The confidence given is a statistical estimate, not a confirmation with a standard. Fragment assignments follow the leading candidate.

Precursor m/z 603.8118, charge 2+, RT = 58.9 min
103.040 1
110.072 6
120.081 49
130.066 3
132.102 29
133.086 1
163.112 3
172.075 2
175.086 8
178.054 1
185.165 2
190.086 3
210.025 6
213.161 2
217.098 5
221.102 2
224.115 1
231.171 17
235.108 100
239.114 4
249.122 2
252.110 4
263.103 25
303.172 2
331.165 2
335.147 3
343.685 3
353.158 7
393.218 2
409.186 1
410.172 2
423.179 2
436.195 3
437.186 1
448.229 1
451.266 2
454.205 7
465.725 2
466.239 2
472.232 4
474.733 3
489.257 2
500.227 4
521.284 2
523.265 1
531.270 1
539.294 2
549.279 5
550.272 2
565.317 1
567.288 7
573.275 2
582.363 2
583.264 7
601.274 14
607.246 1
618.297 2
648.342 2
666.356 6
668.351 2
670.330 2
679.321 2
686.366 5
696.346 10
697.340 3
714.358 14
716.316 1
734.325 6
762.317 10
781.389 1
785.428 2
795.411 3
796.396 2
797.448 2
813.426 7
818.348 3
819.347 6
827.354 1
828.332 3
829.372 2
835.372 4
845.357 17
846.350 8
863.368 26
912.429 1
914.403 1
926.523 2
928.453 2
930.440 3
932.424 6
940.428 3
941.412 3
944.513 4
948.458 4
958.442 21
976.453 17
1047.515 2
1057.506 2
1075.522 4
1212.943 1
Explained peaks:
132.102: y1 +L
231.171: y2 +V
582.363: y5 +HTL
797.448: y7 +TN
944.513: y8 +F
263.103: b2 +DF
410.172: b3 +F
762.317: b6 +TNH
863.368: b7 +T
976.453: b8 +L
1075.522: b9 +V
213.161: y2-H2O
607.246: b5-H2O
845.357: b7-H2O
846.350: b7-NH3
423.179: b7-H2O++
958.442: b8-H2O
1057.506: b9-H2O
235.108: a2
734.325: a6
835.372: a7
948.458: a8
221.102: int HT-H2O
224.115: int NH-CO
239.114: int HT
249.122: int FT
252.110: int NH
335.147: int TNH-H2O
353.158: int TNH
451.266: int HTLV
454.205: int TNHT
466.239: int NHTL
500.227: int FTNH
110.072: immonium H
120.081: immonium F
Suggested sequence: DFFTNHTLVL (near certain, 99%)
Mods: none | Elemental formula: C57H83N13O16 | Theoretical neutral mass: 1205.6081 Da | Bonds covered: 7 of 9 | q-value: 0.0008 | Protein match: Protein-arginine deiminase type-4 (PADI4, Q9UM07) | Location: 192-201 | Protein's organism: Homo sapiens | Cleavage: one end was not made by the enzyme | Stretches of unproven order: D1-F2, T4-N5

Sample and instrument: Enzymatic digestion was performed using trypsin. The peptide ions were fragmented by HCD; the mass spectrometer was Q Exactive.